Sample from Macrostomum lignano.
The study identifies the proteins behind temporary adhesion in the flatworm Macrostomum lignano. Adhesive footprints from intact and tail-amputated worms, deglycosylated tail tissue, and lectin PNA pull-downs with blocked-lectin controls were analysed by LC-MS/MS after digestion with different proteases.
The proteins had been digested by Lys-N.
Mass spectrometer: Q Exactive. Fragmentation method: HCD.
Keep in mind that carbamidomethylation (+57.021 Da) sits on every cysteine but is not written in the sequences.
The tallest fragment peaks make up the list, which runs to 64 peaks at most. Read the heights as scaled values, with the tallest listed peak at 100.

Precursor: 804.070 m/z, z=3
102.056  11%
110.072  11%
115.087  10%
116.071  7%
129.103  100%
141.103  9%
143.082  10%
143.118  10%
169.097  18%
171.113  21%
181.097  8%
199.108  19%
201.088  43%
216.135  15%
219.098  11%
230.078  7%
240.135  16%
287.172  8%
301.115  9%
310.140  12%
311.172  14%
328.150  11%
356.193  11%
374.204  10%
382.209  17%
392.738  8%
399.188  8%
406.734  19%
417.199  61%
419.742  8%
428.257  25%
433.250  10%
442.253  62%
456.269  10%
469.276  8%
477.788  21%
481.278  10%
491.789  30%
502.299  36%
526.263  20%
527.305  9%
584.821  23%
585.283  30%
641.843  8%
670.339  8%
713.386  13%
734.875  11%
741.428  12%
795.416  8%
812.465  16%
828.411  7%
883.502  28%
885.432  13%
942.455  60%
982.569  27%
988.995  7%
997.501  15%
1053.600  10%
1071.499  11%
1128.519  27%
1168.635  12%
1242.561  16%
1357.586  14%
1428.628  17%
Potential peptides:
#1 KSASKPAAAAVADNGEGGDKPAPTEA (prob. 99%)
Elemental formula: C100H164N30O39
Calculated mass: 2409.1772 Da
Matched intensity: 79%
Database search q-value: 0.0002
Measured neutral mass: 2409.188 Da
Stretches of unproven order: K1-S2, P6-A8, P21-A22, P23-T24, E25-A26
Assigned peaks:
y2: 219.10
y4: 417.20
y6: 585.28
y7: 713.39
y8: 828.41
y9: 885.43
y10: 942.46
y11: 1071.50
y12: 1128.52
y13: 1242.56
y14: 1357.59
y15: 1428.63
b2: 216.14
b3: 287.17
b4: 374.20
b5: 502.30
b8: 741.43
b9: 812.47
b9++: 406.73
b10: 883.50
b10++: 442.25
b11: 982.57
b11++: 491.79
b12: 1053.60
b12++: 527.31
b13: 1168.64
b13++: 584.82
b14++: 641.84
b16++: 734.88
b22++: 997.50
y2-H2O: 201.09
y4-H2O: 399.19
b2-NH3: 199.11
b4-H2O: 356.19
b10-H2O++: 433.25
b22-NH3++: 989.00
int. AA-CO: 115.09
int. PA-CO: 141.10
int. AA: 143.08
int. AV-CO: 143.12
int. PA: 169.10
int. AV: 171.11
int. DN: 230.08
int. PAA: 240.14
int. ADN: 301.12
int. PTE-H2O: 310.14
int. PAAA: 311.17
int. PTE: 328.15
int. PAAAA: 382.21
int. PAAAAV: 481.28
E immonium: 102.06